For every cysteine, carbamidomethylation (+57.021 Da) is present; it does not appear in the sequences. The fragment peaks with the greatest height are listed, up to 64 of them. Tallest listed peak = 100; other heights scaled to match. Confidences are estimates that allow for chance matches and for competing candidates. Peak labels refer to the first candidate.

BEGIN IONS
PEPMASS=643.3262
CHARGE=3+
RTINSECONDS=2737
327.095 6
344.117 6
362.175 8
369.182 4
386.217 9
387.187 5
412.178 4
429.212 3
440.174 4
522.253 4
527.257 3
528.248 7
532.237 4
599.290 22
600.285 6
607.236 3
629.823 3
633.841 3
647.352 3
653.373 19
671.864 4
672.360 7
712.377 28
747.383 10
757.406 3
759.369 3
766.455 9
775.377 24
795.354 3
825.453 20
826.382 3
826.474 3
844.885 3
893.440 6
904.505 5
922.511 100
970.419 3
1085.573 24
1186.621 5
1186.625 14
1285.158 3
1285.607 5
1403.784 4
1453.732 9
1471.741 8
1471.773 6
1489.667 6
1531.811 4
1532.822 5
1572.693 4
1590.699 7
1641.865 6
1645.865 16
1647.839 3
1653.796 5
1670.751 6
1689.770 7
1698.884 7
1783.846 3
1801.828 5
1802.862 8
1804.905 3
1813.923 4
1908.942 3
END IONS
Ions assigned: y4 = 528.248, y5 +A = 599.290, y6 +L = 712.377, y7 +L = 825.453, y8 +P = 922.511, y9 +Y = 1085.573, y10 +T = 1186.621, y12(2+) +GV = 671.864, y13 +E = 1471.741, y15 +GI = 1641.865, y16 +G = 1698.884, b4 = 344.117, y8-H2O = 904.505, y13-H2O = 1453.732, b4-NH3 = 327.095, b5-NH3 = 440.174, int(EGVT) = 387.187
Call: DNGGIEGVTYPLLADTHR
Probability correct: 99%
Modified residues: none
Formula: C83H130N24O29
Theoretical neutral mass: 1926.9436 Da
Error: +6.8 ppm
Matched intensity: 49%
Cleavages seen: 12 of 17
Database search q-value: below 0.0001
Observed mass: 1926.957 Da
Residues the ladder does not order: D1-N2, G7-V8, D15-R18

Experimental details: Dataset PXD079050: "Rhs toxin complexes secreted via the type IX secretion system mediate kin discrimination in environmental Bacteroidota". Origin (species): Chryseobacterium nematophagum. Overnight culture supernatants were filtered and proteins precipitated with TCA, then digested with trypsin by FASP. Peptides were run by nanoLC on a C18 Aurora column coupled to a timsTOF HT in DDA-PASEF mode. Recorded for this sample: material: culture supernatant (secreted proteins); genotype: wild type; time: overnight culture; extract: TCA precipitation. enzyme=trypsin. Instrument used: timsTOF HT.